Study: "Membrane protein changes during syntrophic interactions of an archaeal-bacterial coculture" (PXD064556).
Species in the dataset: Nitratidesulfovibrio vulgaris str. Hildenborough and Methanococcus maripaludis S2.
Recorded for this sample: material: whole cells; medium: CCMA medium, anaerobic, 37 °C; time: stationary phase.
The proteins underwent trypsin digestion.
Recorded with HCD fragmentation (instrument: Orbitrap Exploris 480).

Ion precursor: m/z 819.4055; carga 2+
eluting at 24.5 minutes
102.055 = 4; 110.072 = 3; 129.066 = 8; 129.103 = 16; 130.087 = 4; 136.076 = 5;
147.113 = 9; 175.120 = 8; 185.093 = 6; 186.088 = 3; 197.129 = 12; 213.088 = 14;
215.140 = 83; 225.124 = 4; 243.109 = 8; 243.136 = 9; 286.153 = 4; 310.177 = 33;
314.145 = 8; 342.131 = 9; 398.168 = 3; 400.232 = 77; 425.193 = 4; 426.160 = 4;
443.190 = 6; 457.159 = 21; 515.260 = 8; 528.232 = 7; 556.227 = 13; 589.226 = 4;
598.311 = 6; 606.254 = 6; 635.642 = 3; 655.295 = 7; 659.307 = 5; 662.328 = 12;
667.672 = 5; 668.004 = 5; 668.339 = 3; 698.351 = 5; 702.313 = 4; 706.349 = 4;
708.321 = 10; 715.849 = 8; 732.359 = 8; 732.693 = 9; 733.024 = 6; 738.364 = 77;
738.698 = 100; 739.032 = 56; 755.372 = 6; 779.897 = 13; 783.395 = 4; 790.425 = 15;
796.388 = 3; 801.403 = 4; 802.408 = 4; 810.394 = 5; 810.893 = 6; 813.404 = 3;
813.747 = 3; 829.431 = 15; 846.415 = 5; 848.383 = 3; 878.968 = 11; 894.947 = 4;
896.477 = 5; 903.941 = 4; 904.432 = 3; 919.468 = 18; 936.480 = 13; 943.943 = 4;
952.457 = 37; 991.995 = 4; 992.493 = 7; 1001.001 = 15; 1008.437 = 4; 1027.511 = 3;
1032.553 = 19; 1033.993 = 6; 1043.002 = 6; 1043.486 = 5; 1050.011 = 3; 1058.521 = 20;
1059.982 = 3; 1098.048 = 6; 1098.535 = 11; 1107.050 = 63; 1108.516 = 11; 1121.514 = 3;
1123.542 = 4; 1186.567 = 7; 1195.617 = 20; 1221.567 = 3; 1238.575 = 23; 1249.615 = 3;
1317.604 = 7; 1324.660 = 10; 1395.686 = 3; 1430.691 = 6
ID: GANAEYLEKFDPQR (prob. 0.99)
Modifications: none; Explained intensity: 27%; Bonds covered: 11 of 13; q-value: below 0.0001; Protein: Glu/Leu/Phe/Val dehydrogenase family protein (DVU_0964, Q72DG5); Location: 174-187; Neutral mass: 1636.796 Da
Peak assignments: 175.12 is y1 | 400.23 is y3 | 515.26 is y4 | 662.33 is y5 | 790.43 is y6 | 919.47 is y7 | 1032.55 is y8 | 1195.62 is y9 | 598.31 is y9^2+ | 1324.66 is y10 | 1395.69 is y11 | 698.35 is y11^2+ | 755.37 is y12^2+ | 129.07 is b2 | 243.11 is b3 | 314.15 is b4 | 443.19 is b5 | 606.25 is b6 | 848.38 is b8 | 1123.54 is b10 | 1238.58 is b11 | 286.15 is y2-17 | 426.16 is b5-17 | 589.23 is b6-17 | 702.31 is b7-17 | 1317.60 is b12-18 | 659.31 is b12-18^2+ | 810.39 is parent-18^2+ | 810.89 is parent-17^2+ | 102.06 is imm. E | 136.08 is imm. Y